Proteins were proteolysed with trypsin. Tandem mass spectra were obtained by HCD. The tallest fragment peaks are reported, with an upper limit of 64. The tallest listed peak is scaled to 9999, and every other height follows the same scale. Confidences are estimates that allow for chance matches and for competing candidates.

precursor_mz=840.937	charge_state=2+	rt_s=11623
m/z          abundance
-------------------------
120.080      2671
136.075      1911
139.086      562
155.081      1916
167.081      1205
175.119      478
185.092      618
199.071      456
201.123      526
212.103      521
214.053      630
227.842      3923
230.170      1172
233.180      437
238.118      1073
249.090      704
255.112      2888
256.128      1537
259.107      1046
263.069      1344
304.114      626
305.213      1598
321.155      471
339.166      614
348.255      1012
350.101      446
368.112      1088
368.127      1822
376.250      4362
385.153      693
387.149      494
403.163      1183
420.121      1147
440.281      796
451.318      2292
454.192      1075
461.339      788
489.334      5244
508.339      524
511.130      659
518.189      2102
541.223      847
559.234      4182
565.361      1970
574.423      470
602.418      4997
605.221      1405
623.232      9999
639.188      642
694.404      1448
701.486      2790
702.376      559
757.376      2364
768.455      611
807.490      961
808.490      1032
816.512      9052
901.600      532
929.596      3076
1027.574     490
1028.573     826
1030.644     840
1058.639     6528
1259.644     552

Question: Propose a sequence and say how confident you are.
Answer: [+304.2071]-AILVDLEPGTM[+15.9949]DS
ID confidence: 99%
Lower-ranked matches: none found

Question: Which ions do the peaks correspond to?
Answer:
- 155.081: internal PG
- 238.118: internal PGT-H2O
- 249.090: internal TM[+15.9949]
- 256.128: internal PGT
- 263.069: internal M[+15.9949]D
- 304.114: y3-CH4SO
- 305.213: whole tag
- 348.255: a1
- 350.101: y3-H2O
- 368.112: y3
- 376.250: b1
- 403.163: internal PGTM[+15.9949]
- 461.339: a2
- 489.334: b2
- 518.189: internal PGTM[+15.9949]D
- 559.234: y6-CH4SO
- 574.423: a3
- 602.418: b3
- 605.221: y6-H2O
- 623.232: y6
- 701.486: b4
- 816.512: b5
- 901.600: a6
- 929.596: b6
- 1030.644: a7
- 1058.639: b7

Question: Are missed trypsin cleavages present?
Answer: There are none.

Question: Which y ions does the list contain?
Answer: y3 and y6.

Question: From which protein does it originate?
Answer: Tubulin beta-3 chain (TUBB3, Q13509), residues 63 to 75; number of other genes with the same peptide: 3.